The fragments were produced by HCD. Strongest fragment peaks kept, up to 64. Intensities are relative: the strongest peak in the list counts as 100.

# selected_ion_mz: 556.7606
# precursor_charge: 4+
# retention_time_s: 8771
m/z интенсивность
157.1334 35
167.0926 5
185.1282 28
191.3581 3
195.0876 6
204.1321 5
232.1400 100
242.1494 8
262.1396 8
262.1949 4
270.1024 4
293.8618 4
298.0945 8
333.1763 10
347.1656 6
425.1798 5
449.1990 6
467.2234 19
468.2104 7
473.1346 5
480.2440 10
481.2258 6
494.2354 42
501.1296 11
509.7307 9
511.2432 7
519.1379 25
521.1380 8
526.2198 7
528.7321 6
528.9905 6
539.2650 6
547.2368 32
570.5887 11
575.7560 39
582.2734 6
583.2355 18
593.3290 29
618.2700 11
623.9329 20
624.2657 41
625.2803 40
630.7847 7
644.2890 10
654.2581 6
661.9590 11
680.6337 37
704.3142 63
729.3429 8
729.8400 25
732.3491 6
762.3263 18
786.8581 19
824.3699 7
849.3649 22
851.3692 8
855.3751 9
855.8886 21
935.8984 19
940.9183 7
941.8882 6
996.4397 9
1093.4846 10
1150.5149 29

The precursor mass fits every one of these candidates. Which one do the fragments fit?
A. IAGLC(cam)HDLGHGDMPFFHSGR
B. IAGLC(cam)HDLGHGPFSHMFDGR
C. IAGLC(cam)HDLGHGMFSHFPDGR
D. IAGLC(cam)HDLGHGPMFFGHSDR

B
The matched b and y ions number 14 for A, 21 for B, 15 for C and 15 for D.

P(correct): 0.99
Annotated peaks: {"157.1334": "a2", "167.0926": "int(GH-CO)", "185.1282": "b2", "195.0876": "int(GH)", "232.1400": "y2", "242.1494": "b3", "270.1024": "int(C(cam)H-CO)", "298.0945": "int(C(cam)H)", "347.1656": "y3", "425.1798": "y7²⁺", "494.2354": "y4", "570.5887": "y15³⁺", "575.7560": "y10²⁺", "623.9329": "y16³⁺", "624.2657": "y16³⁺ isotope", "625.2803": "y5", "644.2890": "y11²⁺", "680.6337": "y18³⁺", "704.3142": "y19³⁺", "729.3429": "y13²⁺", "762.3263": "y6", "786.8581": "y14²⁺", "849.3649": "y7", "855.3751": "y15²⁺", "996.4397": "y8", "1093.4846": "y9", "1150.5149": "y10"}